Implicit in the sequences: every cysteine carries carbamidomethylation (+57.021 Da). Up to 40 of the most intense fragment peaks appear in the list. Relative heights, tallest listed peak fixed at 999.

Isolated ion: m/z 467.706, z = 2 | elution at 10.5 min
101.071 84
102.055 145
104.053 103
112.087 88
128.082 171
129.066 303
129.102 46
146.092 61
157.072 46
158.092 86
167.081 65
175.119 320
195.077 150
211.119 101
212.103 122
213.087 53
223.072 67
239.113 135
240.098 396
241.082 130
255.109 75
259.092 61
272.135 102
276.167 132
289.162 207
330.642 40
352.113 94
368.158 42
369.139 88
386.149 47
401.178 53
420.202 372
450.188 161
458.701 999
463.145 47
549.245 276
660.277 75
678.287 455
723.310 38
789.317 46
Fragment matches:
| m/z | ion |
|---|---|
| 175.12 | y1 +R |
| 289.16 | y2 +N |
| 420.20 | y3 +M |
| 549.25 | y4 +E |
| 678.29 | y5 +E |
| 158.09 | y1-NH3 |
| 272.14 | y2-NH3 |
| 660.28 | y5-H2O |
| 330.64 | y5-H2O^2+ |
| 789.32 | y6-NH3 |
| 239.11 | b2-H2O |
| 240.10 | b2-NH3 |
| 368.16 | b3-H2O |
| 369.14 | b3-NH3 |
| 101.07 | a1 |
| 458.70 | parent-H2O^2+ |
| 241.08 | internal-EE-H2O |
| 259.09 | internal-EE |
| 102.06 | immonium E |
| 104.05 | immonium M |
| 112.09 | immonium R-NH3 |
Assignment: QQEEMNR (prob. 99%)
Formula: C35H59N13O15S; Monoisotopic mass: 933.3974 Da; Cleavages seen: 5 of 6; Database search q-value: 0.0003; Source protein: BMA-MYO-3 (Bma-myo-3, A0A1P6BIP7); Taxon: Brugia malayi; Measured neutral mass: 933.397 Da

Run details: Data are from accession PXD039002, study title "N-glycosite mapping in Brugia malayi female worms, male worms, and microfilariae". The specimen is from Brugia malayi. The digesting enzyme was trypsin. The mass spectrometer used for acquisition was Q Exactive.